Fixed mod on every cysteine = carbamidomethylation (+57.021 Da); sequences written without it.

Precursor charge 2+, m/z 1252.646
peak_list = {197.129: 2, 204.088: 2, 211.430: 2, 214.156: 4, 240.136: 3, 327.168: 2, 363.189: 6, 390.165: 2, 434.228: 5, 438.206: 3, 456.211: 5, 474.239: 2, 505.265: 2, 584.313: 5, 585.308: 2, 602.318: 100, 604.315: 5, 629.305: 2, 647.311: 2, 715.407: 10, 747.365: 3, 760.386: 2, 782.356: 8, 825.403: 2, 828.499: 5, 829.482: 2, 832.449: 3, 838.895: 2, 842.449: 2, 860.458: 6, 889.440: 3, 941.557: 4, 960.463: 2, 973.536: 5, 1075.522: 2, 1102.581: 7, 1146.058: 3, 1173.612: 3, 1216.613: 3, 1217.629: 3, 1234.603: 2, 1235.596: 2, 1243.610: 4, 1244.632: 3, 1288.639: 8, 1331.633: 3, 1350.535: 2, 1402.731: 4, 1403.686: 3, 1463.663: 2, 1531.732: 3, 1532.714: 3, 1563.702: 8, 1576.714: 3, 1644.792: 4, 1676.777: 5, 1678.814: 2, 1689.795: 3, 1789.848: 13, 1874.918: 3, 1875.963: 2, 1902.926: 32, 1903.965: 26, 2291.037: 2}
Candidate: AK[+14.0157]PYEGSILEADCDILIPAASEK, probability 90%
Modifications: methylation on K2
Chemical formula: C110H178N26O38S
Bond coverage: 14 of 22
Protein match: Glutamate dehydrogenase 1, mitochondrial (GLUD1, P00367)
Residues: 364-386
Taxon: Homo sapiens
Neutral mass: 2503.277 Da
Order taken from the database: A1-K2, P3-S7, C13-D14, S21-K23
Ions assigned: 197.13: b2-NH3 | 214.16: b2 | 240.14: int(PAA) | 327.17: int(PAAS) | 363.19: y3 | 390.17: int(PYE) | 434.23: y4 | 456.21: int(PAASE) | 505.27: y5 | 584.31: y6-H2O | 585.31: b5-H2O | 602.32: y6 | 715.41: y7 | 747.37: b7 | 782.36: b14²⁺ | 838.90: b15²⁺ | 842.45: b8-H2O | 860.46: b8 | 941.56: y9 | 973.54: b9 | 1102.58: b10 | 1146.06: y21²⁺ | 1173.61: b11 | 1216.61: y11 | 1243.61: prec-H2O²⁺ | 1288.64: b12 | 1331.63: y12 | 1531.73: y14 | 1563.70: b14 | 1644.79: y15 | 1676.78: b15 | 1789.85: b16 | 1902.93: b17

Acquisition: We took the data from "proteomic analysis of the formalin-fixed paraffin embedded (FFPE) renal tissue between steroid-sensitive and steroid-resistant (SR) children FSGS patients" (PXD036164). Taxonomy: Homo sapiens. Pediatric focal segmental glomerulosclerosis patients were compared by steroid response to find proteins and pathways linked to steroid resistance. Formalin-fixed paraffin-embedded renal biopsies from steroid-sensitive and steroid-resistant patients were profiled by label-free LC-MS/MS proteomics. Sample details: material: kidney biopsy, formalin-fixed paraffin-embedded; clinical group: focal segmental glomerulosclerosis (children). Enzyme used for proteolysis: trypsin. How were the spectra acquired? On Q Exactive HF, using HCD.